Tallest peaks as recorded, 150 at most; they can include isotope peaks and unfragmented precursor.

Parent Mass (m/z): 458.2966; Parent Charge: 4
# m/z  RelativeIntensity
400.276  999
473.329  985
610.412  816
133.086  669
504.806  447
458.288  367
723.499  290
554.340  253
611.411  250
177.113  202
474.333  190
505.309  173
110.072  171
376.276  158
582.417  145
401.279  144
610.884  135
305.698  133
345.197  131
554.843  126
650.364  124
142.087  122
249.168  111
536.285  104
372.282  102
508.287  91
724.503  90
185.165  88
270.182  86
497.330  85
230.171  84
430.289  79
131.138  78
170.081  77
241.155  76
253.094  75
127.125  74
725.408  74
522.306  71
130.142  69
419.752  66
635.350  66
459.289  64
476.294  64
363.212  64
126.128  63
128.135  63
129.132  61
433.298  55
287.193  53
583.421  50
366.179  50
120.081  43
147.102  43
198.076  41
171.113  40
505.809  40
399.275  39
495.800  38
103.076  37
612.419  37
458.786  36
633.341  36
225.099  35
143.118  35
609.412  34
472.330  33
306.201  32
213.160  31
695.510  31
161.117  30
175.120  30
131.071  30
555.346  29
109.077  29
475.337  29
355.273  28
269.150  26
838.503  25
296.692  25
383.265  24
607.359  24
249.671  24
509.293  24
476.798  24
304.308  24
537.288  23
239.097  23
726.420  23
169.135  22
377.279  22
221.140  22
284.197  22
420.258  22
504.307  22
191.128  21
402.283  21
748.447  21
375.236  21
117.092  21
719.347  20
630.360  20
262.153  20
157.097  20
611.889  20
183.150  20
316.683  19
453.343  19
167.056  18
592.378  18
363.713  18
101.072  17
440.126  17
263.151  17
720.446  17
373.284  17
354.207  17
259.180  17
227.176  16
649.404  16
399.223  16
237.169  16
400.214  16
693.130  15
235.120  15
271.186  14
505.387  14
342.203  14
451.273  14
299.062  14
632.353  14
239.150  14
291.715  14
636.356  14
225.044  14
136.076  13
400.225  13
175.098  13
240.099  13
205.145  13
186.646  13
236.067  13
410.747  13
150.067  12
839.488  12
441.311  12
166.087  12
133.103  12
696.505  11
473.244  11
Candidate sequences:
1. [TMT6plex]-GIPILVGLLDHPK[TMT6plex] [secure]
Modified residues: a TMT 6/10/11-plex tag on the N-terminus and a TMT 6/10/11-plex tag on K13; Elemental formula: C81[13C]8H150N18[15N]2O20; Calculated monoisotopic mass: 1829.1544 Da; Share of listed intensity explained: 66%; Bonds covered: 12 of 12; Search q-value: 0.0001; Source protein: Catenin delta 1 (Ctnnd1, A0ABK0LIE1); Residues: 409-421; Neutral mass: 1829.157 Da
Annotated peaks:
110.07  H immonium
126.13  reporter
127.13  reporter
128.14  reporter
129.13  reporter
130.14  reporter
131.14  reporter
143.12  int(GL-CO)
157.10  int(VG)
171.11  int(GL)
185.17  int(LV-CO)
213.16  int(LV)
225.10  int(DH-CO)
227.18  int(IL)
230.17  tag ion
235.12  int(HP)
237.17  y2^2
253.09  int(DH)
270.18  int(LVG)
271.19  int(LVG) 13C
284.20  int(GLL)
287.19  b1
305.70  y3^2
306.20  y3^2 13C
342.20  int(LLD)
354.21  y4-H2O^2
363.21  y4^2
363.71  y4^2 13C
366.18  int(LDH)
372.28  a2
373.28  a2 13C
376.28  y1
377.28  y1 13C
383.27  int(ILVG)
399.22  int(GLLD)
400.28  b2
401.28  b2 13C
402.28  b2 13C2
410.75  y5-H2O^2
419.75  y5^2
420.26  y5^2 13C
473.33  y2
474.33  y2 13C
475.34  y2 13C2
476.29  y6^2
476.80  y6^2 13C
495.80  y7-H2O^2
497.33  b3
504.81  y7^2
505.31  y7^2 13C
505.81  y7^2 13C2
554.34  y8^2
554.84  y8^2 13C
555.35  y8^2 13C2
582.42  a4
583.42  a4 13C
592.38  y3-H2O
610.41  b4
610.88  y9^2
611.41  b4 13C
612.42  b4 13C2
723.50  b5
724.50  b5 13C
725.41  y4
838.50  y5

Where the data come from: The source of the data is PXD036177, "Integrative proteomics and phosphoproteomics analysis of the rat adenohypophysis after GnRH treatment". Species: Rattus norvegicus. The sample: material: adenohypophysis; multiplexed conditions: negative control and GnRH (gonadorelin) treated. enzyme=trypsin. Precursors were fragmented using HCD; instrument: Q Exactive HF.